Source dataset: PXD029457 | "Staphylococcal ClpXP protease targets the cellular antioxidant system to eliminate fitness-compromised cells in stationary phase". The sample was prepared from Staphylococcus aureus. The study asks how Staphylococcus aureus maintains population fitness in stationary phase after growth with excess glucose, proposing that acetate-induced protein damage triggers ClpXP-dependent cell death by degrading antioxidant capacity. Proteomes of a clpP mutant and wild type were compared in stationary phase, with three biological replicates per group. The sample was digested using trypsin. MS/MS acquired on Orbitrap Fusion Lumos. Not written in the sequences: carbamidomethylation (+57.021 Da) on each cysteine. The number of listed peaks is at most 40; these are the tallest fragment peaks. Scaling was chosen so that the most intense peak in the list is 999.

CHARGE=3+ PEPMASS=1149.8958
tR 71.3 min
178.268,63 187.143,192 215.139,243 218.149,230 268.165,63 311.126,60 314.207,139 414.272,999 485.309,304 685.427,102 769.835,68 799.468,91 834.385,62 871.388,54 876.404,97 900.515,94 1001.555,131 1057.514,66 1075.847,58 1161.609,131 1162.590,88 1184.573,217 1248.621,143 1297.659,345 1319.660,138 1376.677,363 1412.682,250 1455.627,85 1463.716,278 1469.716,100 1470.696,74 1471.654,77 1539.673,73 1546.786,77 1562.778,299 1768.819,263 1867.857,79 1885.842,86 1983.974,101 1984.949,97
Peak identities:
| m/z | ion |
|---|---|
| 187.143 | a2 |
| 215.139 | b2 |
| 218.149 | y2 |
| 268.165 | APV internal |
| 314.207 | b3 |
| 414.272 | y4 |
| 485.309 | y5 |
| 685.427 | y7 |
| 799.468 | y8 |
| 834.385 | b15-H2O^2 |
| 900.515 | y9 |
| 1001.555 | y10 |
| 1161.609 | y11 |
| 1184.573 | b10 |
| 1248.621 | y12 |
| 1297.659 | b11 |
| 1319.660 | y13 |
| 1376.677 | y14 |
| 1412.682 | b12 |
| 1463.716 | y15 |
| 1469.716 | b13 |
| 1562.778 | y16 |
| 1768.819 | b16-H2O |
| 1867.857 | b17-H2O |
| 1984.949 | b18 |
Interpretation: TIVFNTNHQELDGSETVVSGASCTTNSLAPVAK
Chance of being right: 0.99
Chemical formula: C145H235N41O54S; Explained intensity: 83%; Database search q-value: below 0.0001; Residues the ladder does not order: T1-I2, F4-E10, S14-V17, S27-L28, P30-V31, A32-K33